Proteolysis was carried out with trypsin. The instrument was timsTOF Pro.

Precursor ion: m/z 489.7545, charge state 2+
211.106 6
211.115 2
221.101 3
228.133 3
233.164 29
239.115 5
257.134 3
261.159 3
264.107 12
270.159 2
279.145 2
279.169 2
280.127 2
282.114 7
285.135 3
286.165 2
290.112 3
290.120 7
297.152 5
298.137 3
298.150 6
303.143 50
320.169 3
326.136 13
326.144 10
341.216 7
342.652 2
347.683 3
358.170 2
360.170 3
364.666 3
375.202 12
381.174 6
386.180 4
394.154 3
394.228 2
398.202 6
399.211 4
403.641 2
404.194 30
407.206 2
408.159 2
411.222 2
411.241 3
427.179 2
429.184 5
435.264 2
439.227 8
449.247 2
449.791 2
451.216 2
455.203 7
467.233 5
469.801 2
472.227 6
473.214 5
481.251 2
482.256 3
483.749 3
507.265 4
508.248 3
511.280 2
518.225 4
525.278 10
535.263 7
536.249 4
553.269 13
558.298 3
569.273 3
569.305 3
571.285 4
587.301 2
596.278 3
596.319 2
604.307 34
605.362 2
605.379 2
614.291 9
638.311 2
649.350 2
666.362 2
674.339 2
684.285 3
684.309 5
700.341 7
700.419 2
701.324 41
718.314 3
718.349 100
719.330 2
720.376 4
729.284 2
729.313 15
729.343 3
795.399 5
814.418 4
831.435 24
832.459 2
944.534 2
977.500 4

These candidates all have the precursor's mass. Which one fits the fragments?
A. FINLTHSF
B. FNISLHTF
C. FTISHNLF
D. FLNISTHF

D, FLNISTHF. Matched ions (b and y): 5 for A, 4 for B, 4 for C and 7 for D.

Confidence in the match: very high
Assignments: 221.10 is int(TH-H2O), 228.13 is int(LN), 233.16 is a2, 239.12 is int(TH), 261.16 is b2, 285.14 is y2-H2O, 303.14 is y2, 326.14 is int(STH), 341.22 is int(LNI), 375.20 is b3, 386.18 is y3-H2O, 404.19 is y3, 439.23 is int(ISTH), 473.21 is y4-H2O, 604.31 is y5, 700.34 is y6-H2O, 701.32 is y6-NH3, 718.35 is y6, 831.44 is y7